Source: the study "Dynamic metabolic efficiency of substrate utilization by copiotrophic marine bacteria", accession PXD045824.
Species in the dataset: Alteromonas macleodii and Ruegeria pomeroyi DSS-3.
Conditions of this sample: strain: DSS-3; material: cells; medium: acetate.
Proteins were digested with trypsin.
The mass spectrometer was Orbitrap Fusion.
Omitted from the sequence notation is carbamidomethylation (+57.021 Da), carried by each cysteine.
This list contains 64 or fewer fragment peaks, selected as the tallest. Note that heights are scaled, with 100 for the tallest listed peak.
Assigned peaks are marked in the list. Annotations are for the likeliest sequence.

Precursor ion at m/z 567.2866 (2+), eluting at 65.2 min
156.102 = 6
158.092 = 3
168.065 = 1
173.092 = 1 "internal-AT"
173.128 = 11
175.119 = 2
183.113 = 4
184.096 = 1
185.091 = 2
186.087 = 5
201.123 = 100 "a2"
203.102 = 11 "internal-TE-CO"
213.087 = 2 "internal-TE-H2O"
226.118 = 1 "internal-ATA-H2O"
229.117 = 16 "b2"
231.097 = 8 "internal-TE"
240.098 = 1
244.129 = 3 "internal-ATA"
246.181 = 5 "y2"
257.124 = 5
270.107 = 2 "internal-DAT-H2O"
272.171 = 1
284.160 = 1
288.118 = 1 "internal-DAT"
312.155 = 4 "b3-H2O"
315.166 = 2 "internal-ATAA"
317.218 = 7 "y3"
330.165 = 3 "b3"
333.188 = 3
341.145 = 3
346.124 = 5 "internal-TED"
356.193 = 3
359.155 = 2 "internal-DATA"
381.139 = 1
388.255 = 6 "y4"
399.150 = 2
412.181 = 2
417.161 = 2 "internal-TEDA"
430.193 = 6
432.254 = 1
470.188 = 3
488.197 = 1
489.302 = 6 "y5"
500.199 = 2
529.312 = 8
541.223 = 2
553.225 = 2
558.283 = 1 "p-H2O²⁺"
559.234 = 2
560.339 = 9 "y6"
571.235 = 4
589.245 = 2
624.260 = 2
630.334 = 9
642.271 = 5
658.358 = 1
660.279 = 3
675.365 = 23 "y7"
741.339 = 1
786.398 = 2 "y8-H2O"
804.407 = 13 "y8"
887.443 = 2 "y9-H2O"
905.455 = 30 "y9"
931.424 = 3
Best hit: DITEDATAAVK
Conf.: confident, 99%
Formula: C47H80N12O20 | Calculated mass: 1132.5612 Da | Mass error: -2.2 ppm | Matched intensity: 70% | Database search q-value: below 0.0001 | Source protein: Phasin, PhaP (phaP, Q5LTW7) | Organism: Ruegeria pomeroyi
Probable co-eluting peptide: NAAVILNNNNEPVGTR [z=3] - 175.12 = y1; 186.09 = b2; 257.12 = b3; 333.19 = y3; 356.19 = b4; 432.25 = y4; 529.31 = y5